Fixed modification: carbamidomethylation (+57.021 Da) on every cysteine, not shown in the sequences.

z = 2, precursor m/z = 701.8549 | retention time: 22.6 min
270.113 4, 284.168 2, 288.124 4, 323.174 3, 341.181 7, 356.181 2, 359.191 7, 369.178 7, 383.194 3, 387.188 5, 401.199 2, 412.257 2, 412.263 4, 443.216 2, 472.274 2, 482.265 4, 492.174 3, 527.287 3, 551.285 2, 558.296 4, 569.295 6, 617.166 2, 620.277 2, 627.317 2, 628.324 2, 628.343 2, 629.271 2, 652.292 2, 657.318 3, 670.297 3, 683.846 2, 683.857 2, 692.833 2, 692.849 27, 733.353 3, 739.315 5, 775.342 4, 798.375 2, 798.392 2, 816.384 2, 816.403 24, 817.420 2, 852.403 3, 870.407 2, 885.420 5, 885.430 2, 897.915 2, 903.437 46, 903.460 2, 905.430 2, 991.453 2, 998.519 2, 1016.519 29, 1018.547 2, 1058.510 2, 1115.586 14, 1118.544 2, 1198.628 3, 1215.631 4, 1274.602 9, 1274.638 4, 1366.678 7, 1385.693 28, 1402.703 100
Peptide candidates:
* EGTVLSGMTDKHK | 0.99
Modifications: none
Monoisotopic mass: 1401.6922 Da
Precursor mass error: +2.2 ppm
Share of listed intensity explained: 70%
Cleavages seen: 8 of 12
Precursor neutral mass: 1401.695 Da
Residues the ladder does not order: E1-T3, G7-M8, H12-K13
Fragment matches: 270.113 is b3-H2O | 284.168 is y2 | 288.124 is b3 | 359.191 is a4 | 369.178 is b4-H2O | 387.188 is b4 | 412.263 is y3 | 443.216 is y8-H2O++ | 482.265 is b5-H2O | 527.287 is y4 | 558.296 is y10++ | 569.295 is b6-H2O | 628.324 is y12-H2O++ | 628.343 is y5 | 692.849 is precursor-H2O++ | 798.392 is y7-H2O | 816.403 is y7 | 885.420 is y8-H2O | 903.437 is y8 | 991.453 is b10 | 998.519 is y9-H2O | 1016.519 is y9 | 1115.586 is y10 | 1198.628 is y11-H2O | 1402.703 is precursor

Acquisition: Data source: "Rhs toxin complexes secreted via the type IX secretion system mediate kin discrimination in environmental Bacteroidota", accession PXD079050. Source species: Chryseobacterium nematophagum. Digestion protease: trypsin. Acquisition was done on timsTOF HT.